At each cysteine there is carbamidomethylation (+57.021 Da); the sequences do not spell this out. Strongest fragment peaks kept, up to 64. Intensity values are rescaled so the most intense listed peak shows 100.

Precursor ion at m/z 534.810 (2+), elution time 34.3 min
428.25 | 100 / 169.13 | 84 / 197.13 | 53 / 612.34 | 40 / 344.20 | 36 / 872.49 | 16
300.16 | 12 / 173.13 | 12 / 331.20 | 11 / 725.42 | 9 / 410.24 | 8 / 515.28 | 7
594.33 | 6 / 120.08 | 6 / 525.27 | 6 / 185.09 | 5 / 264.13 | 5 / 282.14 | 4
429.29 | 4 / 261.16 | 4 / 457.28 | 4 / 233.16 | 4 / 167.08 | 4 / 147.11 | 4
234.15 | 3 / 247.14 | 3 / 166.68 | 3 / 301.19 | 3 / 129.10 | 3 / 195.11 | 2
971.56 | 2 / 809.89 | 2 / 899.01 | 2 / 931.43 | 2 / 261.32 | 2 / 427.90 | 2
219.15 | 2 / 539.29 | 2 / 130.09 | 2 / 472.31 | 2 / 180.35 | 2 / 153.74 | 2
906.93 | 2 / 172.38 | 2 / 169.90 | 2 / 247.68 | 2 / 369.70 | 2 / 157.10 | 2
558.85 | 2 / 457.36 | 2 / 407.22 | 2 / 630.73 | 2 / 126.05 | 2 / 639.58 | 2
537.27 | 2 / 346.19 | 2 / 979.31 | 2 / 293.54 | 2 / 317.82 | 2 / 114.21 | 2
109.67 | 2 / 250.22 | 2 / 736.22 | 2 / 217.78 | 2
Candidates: {"PVFLPSPPSK": "99%"}
Molecular formula: C52H81N11O13
Matched intensity: 83%
From protein: Titin (TTN, Q8WZ42)
Measured neutral mass: 1067.605 Da
Residues whose order the peaks leave open: none
Annotated peaks: 120.08 (immonium F); 129.10 (y1-H2O); 130.09 (y1-NH3); 147.11 (y1); 157.10 (internal PS-CO); 167.08 (internal PS-H2O); 169.13 (a2); 185.09 (internal PS); 195.11 (internal PP); 197.13 (b2); 219.15 (internal VF-CO); 233.16 (internal FL-CO); 234.15 (y2); 247.14 (internal VF); 261.16 (internal FL); 264.13 (internal PSP-H2O); 282.14 (internal PSP); 331.20 (y3); 344.20 (b3); 410.24 (y4-H2O); 428.25 (y4); 429.29 (a4); 457.28 (b4); 515.28 (y5); 594.33 (y6-H2O); 612.34 (y6); 725.42 (y7); 872.49 (y8); 971.56 (y9)

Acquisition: Species: Homo sapiens. Recorded for this sample: clinical group: histologically normal; time: adult; material: esophagus; extract: basic reversed-phase peptide fractionation; method: basic reversed-phase fractionation, LTQ Orbitrap Velos; fraction: 05. Acquired with HCD fragmentation.